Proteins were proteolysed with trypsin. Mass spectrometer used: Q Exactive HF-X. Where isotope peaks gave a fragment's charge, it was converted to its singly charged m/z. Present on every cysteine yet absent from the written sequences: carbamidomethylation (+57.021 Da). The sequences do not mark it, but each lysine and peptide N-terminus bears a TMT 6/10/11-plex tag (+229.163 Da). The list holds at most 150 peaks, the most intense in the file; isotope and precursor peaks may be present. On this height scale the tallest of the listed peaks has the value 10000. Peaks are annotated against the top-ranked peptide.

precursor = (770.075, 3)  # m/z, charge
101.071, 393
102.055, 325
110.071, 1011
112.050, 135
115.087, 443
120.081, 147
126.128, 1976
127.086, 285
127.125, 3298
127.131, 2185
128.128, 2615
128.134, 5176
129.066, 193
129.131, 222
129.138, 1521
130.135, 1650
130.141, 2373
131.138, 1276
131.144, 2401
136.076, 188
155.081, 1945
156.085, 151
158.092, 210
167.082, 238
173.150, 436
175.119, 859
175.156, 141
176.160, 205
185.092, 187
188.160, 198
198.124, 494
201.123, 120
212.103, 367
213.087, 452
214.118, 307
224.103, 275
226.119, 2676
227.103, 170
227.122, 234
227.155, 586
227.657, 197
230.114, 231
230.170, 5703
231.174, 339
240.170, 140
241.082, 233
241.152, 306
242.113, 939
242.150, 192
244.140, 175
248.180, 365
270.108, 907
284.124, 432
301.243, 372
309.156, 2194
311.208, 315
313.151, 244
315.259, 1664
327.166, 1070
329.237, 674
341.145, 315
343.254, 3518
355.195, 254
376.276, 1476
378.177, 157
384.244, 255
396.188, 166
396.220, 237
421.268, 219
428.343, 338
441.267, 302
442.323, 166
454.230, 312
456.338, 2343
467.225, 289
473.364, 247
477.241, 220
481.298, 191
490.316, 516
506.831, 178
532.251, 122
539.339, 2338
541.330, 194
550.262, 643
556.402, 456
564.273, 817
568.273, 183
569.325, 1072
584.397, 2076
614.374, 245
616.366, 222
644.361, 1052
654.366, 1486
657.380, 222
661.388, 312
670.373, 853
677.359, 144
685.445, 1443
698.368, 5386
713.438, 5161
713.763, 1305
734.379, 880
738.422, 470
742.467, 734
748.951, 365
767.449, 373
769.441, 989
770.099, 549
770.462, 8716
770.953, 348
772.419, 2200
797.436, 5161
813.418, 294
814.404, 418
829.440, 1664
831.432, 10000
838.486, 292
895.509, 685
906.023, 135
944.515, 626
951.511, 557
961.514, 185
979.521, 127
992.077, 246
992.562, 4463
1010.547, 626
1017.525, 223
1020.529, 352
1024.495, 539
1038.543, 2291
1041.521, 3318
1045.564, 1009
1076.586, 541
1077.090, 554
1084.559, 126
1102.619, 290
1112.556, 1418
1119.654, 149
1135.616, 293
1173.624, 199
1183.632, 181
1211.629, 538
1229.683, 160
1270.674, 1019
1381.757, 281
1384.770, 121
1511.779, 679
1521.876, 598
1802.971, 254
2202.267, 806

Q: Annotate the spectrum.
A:
- immonium Q, 101.071
- immonium E, 102.055
- reporter, 126.128
- reporter, 127.125
- reporter, 127.131
- reporter, 128.128
- reporter, 128.134
- reporter, 129.131
- reporter, 129.138
- reporter, 130.135
- reporter, 130.141
- reporter, 131.138
- reporter, 131.144
- y1-NH3, 158.092
- y1, 175.119
- int PGS-H2O, 224.103
- intact tag, 230.170
- intact tag isotope, 231.174
- int PGS, 242.113
- int PQT-H2O, 309.156
- int SPQ, 313.151
- int PQT, 327.166
- int PGIS, 355.195
- b2, 384.244
- b3, 441.267
- int QEVP, 454.230
- int PGSPQ, 467.225
- y4, 477.241
- a4, 541.330
- y5, 564.273
- int PGSPQT, 568.273
- b4, 569.325
- a5, 670.373
- y6, 677.359
- b5, 698.368
- y7, 734.379
- a6, 769.441
- b6, 797.436
- y8-H2O, 813.418
- y8-NH3, 814.404
- y8, 831.432
- y9, 944.515
- b8, 951.511
- a9, 1010.547
- b9-H2O, 1020.529
- b9, 1038.543
- y10, 1045.564
- y11, 1173.624
- y12, 1270.674
- y15, 1511.779

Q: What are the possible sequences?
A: GPGQEVPGSPQTLPGISSSQR (confidence 99%)

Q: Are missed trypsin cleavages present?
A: There are none.

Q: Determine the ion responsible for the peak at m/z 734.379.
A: Identity of m/z 734.379: y7 - the last 7 residues (GISSSQR), charge 1+.

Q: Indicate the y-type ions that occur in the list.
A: y1, y4, y5, y6, y7, y8, y9, y10, y11, y12 and y15.